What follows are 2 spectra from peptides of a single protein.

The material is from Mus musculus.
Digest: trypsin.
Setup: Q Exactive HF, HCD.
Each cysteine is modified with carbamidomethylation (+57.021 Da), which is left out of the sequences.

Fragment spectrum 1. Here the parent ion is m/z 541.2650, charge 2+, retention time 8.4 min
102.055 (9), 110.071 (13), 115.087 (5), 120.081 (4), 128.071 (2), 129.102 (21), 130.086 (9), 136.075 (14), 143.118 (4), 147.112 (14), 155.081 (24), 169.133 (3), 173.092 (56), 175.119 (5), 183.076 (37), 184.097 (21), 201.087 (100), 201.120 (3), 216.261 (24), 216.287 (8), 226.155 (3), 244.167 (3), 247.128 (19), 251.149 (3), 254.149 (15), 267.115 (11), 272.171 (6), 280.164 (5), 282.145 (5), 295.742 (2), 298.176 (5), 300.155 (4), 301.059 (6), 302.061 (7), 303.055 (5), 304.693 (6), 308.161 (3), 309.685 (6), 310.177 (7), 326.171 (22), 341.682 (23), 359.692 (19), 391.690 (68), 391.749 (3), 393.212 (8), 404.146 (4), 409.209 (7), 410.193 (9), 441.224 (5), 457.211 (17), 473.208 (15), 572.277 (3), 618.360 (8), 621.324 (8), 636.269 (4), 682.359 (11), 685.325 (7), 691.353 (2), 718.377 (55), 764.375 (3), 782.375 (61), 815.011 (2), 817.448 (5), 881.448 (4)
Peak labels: y1 +K at 147.11 | y2 +Y at 310.18 | y3 +M[+15.9949] at 457.21 | y4 +K[+100.0160] at 685.33 | y5 +P at 782.38 | y5²⁺ at 391.69 | y6 +V at 881.45 | y6²⁺ at 441.22 | b2 +EA at 201.09 | b3 +V at 300.16 | y1-H2O at 129.10 | y1-NH3 at 130.09 | y3-CH4SO at 393.21 | y4-CH4SO at 621.32 | y5-CH4SO at 718.38 | y5-CH4SO²⁺ at 359.69 | y6-CH4SO at 817.45 | b2-H2O at 183.08 | b3-H2O at 282.15 | a1 at 102.06 | a2 at 173.09 | internal-PK[+100.0160]-CO at 298.18 | internal-PK[+100.0160] at 326.17 | internal-PK[+100.0160]M[+15.9949] at 473.21 | internal-VPK[+100.0160]M[+15.9949] at 572.28 | internal-PK[+100.0160]M[+15.9949]Y at 636.27 | imm Y at 136.08
Candidate: EAVPK[+100.0160]M[+15.9949]YK
Posterior probability: 0.99
Alternative assignments: none close

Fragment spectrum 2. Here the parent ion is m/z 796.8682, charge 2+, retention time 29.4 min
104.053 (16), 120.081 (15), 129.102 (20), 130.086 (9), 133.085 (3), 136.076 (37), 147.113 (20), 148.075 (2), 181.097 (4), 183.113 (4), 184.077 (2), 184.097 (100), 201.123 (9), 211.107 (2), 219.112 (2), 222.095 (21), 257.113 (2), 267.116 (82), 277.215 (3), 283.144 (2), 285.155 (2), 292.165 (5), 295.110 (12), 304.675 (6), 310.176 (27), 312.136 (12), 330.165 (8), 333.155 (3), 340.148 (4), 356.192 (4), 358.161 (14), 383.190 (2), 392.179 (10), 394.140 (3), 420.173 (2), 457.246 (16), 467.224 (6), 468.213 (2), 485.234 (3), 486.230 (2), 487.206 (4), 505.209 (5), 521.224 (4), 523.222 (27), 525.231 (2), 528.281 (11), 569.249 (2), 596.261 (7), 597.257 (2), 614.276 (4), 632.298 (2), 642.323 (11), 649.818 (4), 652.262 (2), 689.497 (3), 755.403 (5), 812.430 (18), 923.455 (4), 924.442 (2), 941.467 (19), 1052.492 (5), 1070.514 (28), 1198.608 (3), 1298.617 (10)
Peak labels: y1 +K at 147.11 | y2 +Y at 310.18 | y3 +F at 457.25 | y4 +A at 528.28 | y5 +N at 642.32 | y6 +L at 755.40 | y7 +G at 812.43 | y8 +E at 941.47 | y9 +E at 1070.51 | y10 +K[+100.0160] at 1298.62 | y10²⁺ at 649.82 | b2 +MY at 295.11 | b3 +K[+100.0160] at 523.22 | b4 +E at 652.26 | y1-H2O at 129.10 | y1-NH3 at 130.09 | y2-H2O at 292.17 | y8-H2O at 923.46 | y8-NH3 at 924.44 | y9-H2O at 1052.49 | b3-H2O at 505.21 | a2 at 267.12 | internal-AF at 219.11 | internal-GLN at 285.16 | internal-K[+100.0160]E-CO at 330.17 | internal-NAF at 333.16 | internal-K[+100.0160]E-H2O at 340.15 | internal-GLNA at 356.19 | internal-K[+100.0160]E at 358.16 | internal-YK[+100.0160] at 392.18 | internal-K[+100.0160]EE at 487.21 | internal-YK[+100.0160]E at 521.22 | imm M at 104.05 | imm F at 120.08 | imm Y at 136.08
Candidate: MYK[+100.0160]EEGLNAFYK
Posterior probability: 0.99
Alternative assignments: none close

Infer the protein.
Solute carrier family 25 member 3 (Slc25a3, Q8VEM8).

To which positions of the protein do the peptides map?
EAVPKMYK (197-204), MYKEEGLNAFYK (202-213).

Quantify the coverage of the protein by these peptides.
The sequence coverage is 17 of 357 residues, equal to 5%.